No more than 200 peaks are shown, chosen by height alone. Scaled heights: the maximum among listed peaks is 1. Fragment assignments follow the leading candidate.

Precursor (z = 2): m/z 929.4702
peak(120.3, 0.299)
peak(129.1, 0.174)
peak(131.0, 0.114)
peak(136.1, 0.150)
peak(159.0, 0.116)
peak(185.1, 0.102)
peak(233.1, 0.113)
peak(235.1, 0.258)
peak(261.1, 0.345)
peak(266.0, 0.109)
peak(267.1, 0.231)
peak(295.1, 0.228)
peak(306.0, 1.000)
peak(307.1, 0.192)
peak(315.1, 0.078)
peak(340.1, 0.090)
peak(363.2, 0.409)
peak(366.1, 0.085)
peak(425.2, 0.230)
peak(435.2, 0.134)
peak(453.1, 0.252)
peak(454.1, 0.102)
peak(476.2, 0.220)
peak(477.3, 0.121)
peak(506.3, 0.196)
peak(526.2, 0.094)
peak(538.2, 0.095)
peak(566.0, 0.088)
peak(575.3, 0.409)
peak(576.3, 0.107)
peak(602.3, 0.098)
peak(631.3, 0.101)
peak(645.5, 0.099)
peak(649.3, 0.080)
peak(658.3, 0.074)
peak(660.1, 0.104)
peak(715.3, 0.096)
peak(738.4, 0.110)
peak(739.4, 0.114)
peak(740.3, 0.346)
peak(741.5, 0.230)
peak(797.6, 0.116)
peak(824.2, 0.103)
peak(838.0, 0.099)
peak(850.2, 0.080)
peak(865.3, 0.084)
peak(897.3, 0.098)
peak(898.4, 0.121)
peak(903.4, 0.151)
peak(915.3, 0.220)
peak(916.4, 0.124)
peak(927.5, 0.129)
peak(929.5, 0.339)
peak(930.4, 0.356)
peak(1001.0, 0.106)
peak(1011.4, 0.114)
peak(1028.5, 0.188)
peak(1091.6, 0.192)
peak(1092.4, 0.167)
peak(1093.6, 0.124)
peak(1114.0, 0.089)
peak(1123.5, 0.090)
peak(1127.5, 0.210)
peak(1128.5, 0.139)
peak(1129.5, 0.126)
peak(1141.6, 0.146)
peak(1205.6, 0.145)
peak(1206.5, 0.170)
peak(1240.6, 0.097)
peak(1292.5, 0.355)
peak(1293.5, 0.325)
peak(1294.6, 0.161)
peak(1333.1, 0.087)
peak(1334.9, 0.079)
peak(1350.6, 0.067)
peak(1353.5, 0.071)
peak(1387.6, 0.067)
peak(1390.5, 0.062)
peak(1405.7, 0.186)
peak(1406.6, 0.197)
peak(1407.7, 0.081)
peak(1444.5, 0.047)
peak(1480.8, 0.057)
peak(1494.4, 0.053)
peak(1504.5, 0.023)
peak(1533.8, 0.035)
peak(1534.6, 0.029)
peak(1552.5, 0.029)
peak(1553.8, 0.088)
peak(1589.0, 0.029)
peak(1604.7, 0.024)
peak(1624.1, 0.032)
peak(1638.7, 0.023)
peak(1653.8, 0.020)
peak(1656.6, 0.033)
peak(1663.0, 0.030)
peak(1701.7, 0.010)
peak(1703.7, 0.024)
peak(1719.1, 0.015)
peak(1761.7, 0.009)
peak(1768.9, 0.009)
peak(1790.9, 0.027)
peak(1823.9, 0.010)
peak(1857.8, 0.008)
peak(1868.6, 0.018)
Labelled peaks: 306.0 (b(3)), 1292.5 (y(11)), 740.3 (y(6)), 1293.5 (y(11) 13C), 453.1 (b(4)), 425.2 (a(4)), 1406.6 (y(12) 13C), 506.3 (y(4)), 1091.6 (y(9)), 1405.7 (y(12)), 1092.4 (y(9) 13C), 903.4 (y(7)), 136.1 (immonium Y), 1205.6 (y(10)), 435.2 (b(4)-H2O), 159.0 (b(2)), 739.4 (a(7)), 131.0 (a(2)), 824.2 (b(8)), 454.1 (b(4) 13C), 538.2 (a(5)), 850.2 (y(14)++), 1387.6 (y(12)-H2O), 1480.8 (b(13))
Candidate peptides:
- SAFFLSNGMYPHKLVF (prob. 0.99)
Mods: none; Molecular formula: C90H128N20O21S; Theoretical neutral mass: 1856.9284 Da; Precursor error: -1.4 ppm; Matched intensity: 34%; Bonds covered: 11 of 15; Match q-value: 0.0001; Observed mass: 1856.926 Da

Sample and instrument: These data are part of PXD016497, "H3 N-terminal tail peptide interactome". Derived from Xenopus laevis. Sample conditions: material: egg extract; extract: biotinylated H3.3 N-terminal tail peptide pull-down, streptavidin beads. The peptides result from digestion with trypsin. Recorded with HCD fragmentation (instrument: Orbitrap Fusion). Fragment masses are of low resolution, good to about 0.5 m/z.